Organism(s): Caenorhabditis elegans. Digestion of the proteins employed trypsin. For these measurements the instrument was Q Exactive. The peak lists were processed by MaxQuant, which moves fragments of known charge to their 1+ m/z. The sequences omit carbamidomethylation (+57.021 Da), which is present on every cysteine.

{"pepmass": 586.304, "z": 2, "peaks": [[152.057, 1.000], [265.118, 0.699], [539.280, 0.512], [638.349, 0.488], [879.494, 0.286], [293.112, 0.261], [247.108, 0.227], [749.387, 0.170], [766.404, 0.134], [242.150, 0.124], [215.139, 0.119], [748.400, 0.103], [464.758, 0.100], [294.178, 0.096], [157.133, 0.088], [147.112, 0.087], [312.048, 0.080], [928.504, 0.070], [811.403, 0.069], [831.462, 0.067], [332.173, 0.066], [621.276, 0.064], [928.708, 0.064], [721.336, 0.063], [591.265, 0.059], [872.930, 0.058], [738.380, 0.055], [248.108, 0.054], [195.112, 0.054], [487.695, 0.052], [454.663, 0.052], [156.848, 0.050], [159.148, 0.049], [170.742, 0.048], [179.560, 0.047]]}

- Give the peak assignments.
  147.112 y1, 242.150 int LQ, 265.118 a2, 293.112 b2, 294.178 y2, 539.280 y5, 638.349 y6, 748.400 y7-18, 749.387 y7-17, 766.404 y7, 879.494 y8

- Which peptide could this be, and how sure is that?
  EYLQVTGSFK (confidence 99%)

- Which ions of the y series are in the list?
  y1, y2, y5, y6, y7 and y8.